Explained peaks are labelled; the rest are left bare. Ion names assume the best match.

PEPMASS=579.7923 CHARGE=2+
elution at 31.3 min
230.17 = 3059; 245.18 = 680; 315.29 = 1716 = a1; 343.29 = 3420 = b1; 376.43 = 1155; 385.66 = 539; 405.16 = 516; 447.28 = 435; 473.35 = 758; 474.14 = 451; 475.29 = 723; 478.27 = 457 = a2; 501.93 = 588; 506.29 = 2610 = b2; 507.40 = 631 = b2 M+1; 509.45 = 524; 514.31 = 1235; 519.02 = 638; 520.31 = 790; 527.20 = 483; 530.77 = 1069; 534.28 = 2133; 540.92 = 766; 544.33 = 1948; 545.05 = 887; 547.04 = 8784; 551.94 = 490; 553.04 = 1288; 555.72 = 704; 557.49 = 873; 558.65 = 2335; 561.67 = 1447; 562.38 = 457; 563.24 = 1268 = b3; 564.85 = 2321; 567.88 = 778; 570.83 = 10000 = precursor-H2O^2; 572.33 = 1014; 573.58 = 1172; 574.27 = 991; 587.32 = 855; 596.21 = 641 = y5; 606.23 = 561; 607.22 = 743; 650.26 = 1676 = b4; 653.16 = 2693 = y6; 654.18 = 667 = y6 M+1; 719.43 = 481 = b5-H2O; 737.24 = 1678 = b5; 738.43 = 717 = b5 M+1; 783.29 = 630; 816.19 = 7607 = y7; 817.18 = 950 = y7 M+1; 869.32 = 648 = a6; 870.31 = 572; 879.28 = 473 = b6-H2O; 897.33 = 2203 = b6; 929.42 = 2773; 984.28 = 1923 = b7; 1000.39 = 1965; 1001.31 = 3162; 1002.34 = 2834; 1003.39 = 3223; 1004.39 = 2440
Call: [TMT6plex]-LYGSSC[Carbamidomethyl]SR
Conf.: very strong, 99%
Mods: a TMT 6/10/11-plex tag on the N-terminus and carbamidomethylation on C6
Molecular formula: C45[13C]4H80N13[15N]O16S
Calculated mass: 1157.5702 Da
Share of listed intensity explained: 41%
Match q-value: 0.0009
Organism: Mus musculus
Order taken from the database: none

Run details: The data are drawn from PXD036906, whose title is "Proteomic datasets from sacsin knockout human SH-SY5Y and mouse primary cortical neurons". The sample material stems from Mus musculus. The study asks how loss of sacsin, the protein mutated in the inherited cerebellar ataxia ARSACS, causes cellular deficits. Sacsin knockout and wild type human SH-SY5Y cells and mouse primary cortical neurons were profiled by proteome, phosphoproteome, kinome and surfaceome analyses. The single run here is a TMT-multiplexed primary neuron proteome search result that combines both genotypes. The peptides come from proteins digested with trypsin. These are CID spectra. MS2 resolution: low (0.5 m/z tolerance).